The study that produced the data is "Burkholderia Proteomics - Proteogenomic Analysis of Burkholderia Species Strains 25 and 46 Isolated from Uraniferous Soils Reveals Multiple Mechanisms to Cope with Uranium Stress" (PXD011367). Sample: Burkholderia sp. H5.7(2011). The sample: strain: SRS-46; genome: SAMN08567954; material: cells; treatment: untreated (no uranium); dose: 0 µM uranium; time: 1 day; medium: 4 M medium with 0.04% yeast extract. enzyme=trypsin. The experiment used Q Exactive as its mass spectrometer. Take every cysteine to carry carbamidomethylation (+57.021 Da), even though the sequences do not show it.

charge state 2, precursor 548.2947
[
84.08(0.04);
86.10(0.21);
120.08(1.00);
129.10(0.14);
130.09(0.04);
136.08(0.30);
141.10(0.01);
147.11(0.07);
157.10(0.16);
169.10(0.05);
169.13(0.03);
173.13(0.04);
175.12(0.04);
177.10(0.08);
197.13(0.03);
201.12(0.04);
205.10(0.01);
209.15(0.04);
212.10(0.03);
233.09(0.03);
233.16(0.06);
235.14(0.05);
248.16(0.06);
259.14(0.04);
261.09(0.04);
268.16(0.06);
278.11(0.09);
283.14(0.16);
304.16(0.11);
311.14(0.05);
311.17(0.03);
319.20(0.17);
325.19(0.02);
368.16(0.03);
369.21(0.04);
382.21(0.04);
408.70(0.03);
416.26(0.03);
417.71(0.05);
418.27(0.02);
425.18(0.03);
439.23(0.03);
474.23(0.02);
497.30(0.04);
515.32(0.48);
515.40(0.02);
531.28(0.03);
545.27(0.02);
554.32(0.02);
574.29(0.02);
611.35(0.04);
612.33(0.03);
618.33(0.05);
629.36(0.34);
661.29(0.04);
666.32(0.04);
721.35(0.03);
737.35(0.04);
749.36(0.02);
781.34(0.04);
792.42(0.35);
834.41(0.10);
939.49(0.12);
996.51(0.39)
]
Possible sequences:
1. VGFYNPVATK	99%
Formula: C52H78N12O14 | Calculated monoisotopic mass: 1094.5760 Da | Share of listed intensity explained: 80% | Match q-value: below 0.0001 | Neutral mass: 1094.575 Da | Residues the ladder does not order: none
Labelled peaks: 147.11 -> y(1), 248.16 -> y(2), 319.20 -> y(3), 418.27 -> y(4), 515.32 -> y(5), 629.36 -> y(6), 792.42 -> y(7), 939.49 -> y(8), 996.51 -> y(9), 157.10 -> b(2), 304.16 -> b(3), 130.09 -> y(1)-NH3, 497.30 -> y(5)-H2O, 611.35 -> y(6)-H2O, 612.33 -> y(6)-NH3, 661.29 -> b(6)-NH3, 129.10 -> a(2), 169.13 -> PV-CO internal, 177.10 -> GF-CO internal, 197.13 -> PV internal, 205.10 -> GF internal, 212.10 -> NP internal, 268.16 -> PVA internal, 278.11 -> YN internal, 283.14 -> FY-CO internal, 311.14 -> FY internal, 311.17 -> NPV internal, 368.16 -> GFY internal, 369.21 -> PVAT internal, 382.21 -> NPVA internal, 425.18 -> FYN internal, 474.23 -> YNPV internal, 84.08 -> K-NH3 immonium, 120.08 -> F immonium, 136.08 -> Y immonium